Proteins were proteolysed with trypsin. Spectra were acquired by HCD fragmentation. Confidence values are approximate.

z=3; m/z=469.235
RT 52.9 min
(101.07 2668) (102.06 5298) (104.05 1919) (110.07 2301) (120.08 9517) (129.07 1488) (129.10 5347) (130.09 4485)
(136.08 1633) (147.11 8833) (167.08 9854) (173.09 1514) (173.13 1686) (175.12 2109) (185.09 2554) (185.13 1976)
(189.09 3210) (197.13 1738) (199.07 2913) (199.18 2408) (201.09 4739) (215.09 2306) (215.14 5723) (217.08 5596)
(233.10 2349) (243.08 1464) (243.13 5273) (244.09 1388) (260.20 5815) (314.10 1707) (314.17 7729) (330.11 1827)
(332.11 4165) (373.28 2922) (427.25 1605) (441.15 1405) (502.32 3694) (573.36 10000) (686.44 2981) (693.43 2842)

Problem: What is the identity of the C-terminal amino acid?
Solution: Residue: lysine (K).

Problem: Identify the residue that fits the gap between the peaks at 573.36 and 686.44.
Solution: Observed 113.08, residue mass 113.08, matched to leucine or isoleucine (L/I).

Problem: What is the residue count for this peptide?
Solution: The peptide is 12 residues long.

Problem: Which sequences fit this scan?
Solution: EMSEDQLAEIIK (confidence 99%)

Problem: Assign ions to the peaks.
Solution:
- y1, 147.11
- y2, 260.20
- y3, 373.28
- y4, 502.32
- y5, 573.36
- y6, 686.44
- y1-H2O, 129.10
- y1-NH3, 130.09
- b2-H2O, 243.08
- b3-H2O, 330.11
- a1, 102.06
- a2, 233.10
- internal-SED-H2O, 314.10
- internal-LAE, 314.17
- internal-SED, 332.11
- internal-LAEI, 427.25
- Imm-Q, 101.07
- Imm-M, 104.05

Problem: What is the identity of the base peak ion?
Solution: m/z 573.36 is assigned as y5, that is, the last 5 residues (AEIIK), charge 1+.

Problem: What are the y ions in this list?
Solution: y1, y2, y3, y4, y5 and y6.